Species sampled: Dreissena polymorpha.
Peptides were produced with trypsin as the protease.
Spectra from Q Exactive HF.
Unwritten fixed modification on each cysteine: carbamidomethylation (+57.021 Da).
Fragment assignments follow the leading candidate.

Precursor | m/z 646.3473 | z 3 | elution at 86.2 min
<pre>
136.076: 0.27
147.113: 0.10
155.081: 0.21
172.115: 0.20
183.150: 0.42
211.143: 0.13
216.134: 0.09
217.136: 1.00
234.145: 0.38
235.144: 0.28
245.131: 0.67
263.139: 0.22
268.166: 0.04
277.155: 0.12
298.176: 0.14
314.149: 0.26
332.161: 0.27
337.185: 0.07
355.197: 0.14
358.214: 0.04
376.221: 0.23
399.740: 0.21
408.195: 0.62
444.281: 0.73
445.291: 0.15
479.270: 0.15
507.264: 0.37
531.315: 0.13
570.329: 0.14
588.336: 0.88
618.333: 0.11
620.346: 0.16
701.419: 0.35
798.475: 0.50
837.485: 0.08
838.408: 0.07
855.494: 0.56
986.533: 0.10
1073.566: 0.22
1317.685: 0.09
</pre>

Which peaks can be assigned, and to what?
147.11 = y1, 234.15 = y2, 444.28 = y4, 531.32 = y5, 588.34 = y6, 701.42 = y7, 798.48 = y8, 399.74 = y8++, 855.49 = y9, 986.53 = y10, 1073.57 = y11, 1317.69 = y13, 245.13 = b2, 408.20 = b3, 507.26 = b4, 620.35 = b5, 216.13 = y2-H2O, 570.33 = y6-H2O, 837.49 = y9-H2O, 217.14 = a2, 479.27 = a4, 155.08 = int. GP, 183.15 = int. IP-CO, 211.14 = int. IP, 235.14 = int. YV-CO, 263.14 = int. YV, 268.17 = int. GPI, 277.16 = int. LY, 298.18 = int. SPL, 314.15 = int. PFS-H2O, 332.16 = int. PFS, 355.20 = int. PIGS, 358.21 = int. IPF, 376.22 = int. LYV, 136.08 = imm. Y

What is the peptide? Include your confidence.
MLYVIPFSMGPIGSPLSK
ID confidence: 99%

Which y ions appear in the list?
y1, y2, y4, y5, y6, y7, y8, y9, y10, y11 and y13.

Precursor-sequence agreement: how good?
Error in ppm: -0.1 (calculated m/z 646.3473).

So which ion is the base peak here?
m/z 217.136 is identified as a2, representing the first 2 residues (ML), charge 1+, minus CO.